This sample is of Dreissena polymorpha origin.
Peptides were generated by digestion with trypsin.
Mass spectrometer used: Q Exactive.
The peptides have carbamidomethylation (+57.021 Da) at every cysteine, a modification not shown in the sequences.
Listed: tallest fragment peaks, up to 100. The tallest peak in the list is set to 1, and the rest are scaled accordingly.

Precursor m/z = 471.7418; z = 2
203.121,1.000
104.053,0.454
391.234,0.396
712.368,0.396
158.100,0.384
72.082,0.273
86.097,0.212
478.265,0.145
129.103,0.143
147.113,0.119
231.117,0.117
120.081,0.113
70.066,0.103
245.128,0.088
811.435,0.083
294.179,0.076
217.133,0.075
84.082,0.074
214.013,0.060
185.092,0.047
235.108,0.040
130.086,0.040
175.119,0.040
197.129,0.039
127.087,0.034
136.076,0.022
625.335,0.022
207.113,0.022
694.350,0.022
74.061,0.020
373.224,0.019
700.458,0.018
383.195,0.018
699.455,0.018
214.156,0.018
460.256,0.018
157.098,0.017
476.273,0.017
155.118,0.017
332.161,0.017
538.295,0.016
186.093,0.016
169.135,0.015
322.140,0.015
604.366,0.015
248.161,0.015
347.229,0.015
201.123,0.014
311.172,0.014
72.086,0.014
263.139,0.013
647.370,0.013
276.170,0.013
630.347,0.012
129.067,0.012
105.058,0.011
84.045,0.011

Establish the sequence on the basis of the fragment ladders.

The precursor at m/z 471.7418 with charge 2+ has a neutral mass of 941.469 Da.

y ions in order from the C-terminus, measured from water plus a proton (19.018):
y1 147.113: +128.095 = K
y2 294.179: +147.066 = F
y3 391.234: +97.055 = P
y4 478.265: +87.031 = S
y5 625.335: +147.070 = F
y6 712.368: +87.033 = S
y7 811.435: +99.067 = V
Difference between MH+ and the last y ion: 131.04 = M

Match: MVSFSPFK, calculated mass 941.468 Da.

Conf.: high, 99%
Explained peaks:
immonium P 70.066
immonium V 72.082
immonium K-17 84.082
immonium M 104.053
immonium M iso1 105.058
immonium F 120.081
y1-18 129.103
y1-17 130.086
y1 147.113
int. SP-28 157.098
int. SP 185.092
int. SP iso1 186.093
a2 203.121
int. SF-28 207.113
int. PF-28 217.133
b2 231.117
int. SF 235.108
int. PF 245.128
y2-18 276.170
y2 294.179
int. SFS 322.140
int. FSP 332.161
y3-18 373.224
y3 391.234
y4-18 460.256
y4 478.265
y5 625.335
y6-18 694.350
y6 712.368
y7 811.435